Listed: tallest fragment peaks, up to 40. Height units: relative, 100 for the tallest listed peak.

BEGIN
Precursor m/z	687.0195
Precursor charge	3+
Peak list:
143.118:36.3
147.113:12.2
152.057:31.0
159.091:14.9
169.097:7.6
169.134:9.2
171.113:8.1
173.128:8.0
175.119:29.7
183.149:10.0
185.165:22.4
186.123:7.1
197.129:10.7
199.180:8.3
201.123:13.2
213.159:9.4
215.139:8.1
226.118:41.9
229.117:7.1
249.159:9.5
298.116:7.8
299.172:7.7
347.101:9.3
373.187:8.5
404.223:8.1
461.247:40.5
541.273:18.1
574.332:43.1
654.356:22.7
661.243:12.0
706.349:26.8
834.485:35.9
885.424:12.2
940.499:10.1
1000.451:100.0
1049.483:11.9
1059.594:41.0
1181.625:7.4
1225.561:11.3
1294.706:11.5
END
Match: [Carbamidomethyl]-RPTEIC[Carbamidomethyl]ADPQFIIGGATR
Probability correct: 0.55
Not ruled out: RPTE[Carbamidomethyl]IC[Carbamidomethyl]ADPQFIIGGATR 0.10
Peak annotations (first sequence): 175.119 [y1]; 404.223 [y4]; 461.247 [y5]; 574.332 [y6]; 834.485 [y8]; 1059.594 [y10]; 541.273 [b4]; 654.356 [b5]; 885.424 [b7]; 1000.451 [b8]; 1225.561 [b10]; 143.118 [internal IG-CO]; 171.113 [internal IG]; 226.118 [internal PQ]; 299.172 [internal IGGA]; 347.101 [internal C[Carbamidomethyl]AD]; 373.187 [internal PQF]

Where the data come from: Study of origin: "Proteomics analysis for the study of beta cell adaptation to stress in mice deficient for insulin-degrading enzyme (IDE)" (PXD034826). Material from Mus musculus was analysed. Experimental condition: strain: NOD; material: pancreatic islets. Protein digestion was performed with trypsin. Spectra were acquired on timsTOF. Fragment m/z values are singly charged equivalents where a charge could be assigned, and as recorded otherwise.